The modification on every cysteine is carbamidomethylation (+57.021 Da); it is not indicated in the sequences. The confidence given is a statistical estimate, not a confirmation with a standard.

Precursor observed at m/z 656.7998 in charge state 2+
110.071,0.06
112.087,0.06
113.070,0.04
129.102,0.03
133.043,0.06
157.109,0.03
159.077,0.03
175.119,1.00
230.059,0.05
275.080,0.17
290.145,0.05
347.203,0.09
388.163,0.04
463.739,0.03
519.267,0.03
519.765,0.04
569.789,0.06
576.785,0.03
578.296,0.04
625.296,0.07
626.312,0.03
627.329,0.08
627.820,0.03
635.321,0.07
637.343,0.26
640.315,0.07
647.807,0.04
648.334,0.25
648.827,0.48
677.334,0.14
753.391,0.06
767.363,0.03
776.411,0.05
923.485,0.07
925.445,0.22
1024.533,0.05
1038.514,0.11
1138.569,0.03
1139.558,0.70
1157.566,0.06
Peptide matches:
1) CNLGDKYDTAR: confident, 99%
Mods: only the fixed ones | Monoisotopic mass: 1311.5877 Da | Backbone bonds with an ion: 7 of 10 | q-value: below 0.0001 | Order not shown by the fragments: G4-D5, Y7-D8, T9-A10
Fragment assignments: 175.119 (y1), 347.203 (y3), 625.296 (y5), 753.391 (y6), 925.445 (y8), 1038.514 (y9), 519.765 (y9²⁺), 576.785 (y10²⁺), 275.080 (b2), 388.163 (b3), 157.109 (y1-H2O), 133.043 (a1), 112.087 (imm(R-NH3))
Looks chimeric with: ASTNFRPLHDR (2+), giving 159.077 (b2), 290.145 (y2), 637.343 (y5), 677.334 (b6), 1024.533 (b9), 1139.558 (b10)

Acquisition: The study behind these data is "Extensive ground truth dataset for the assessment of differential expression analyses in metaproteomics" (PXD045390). The sample was digested using trypsin. Spectra were acquired by HCD fragmentation; the instrument was Orbitrap Exploris 480.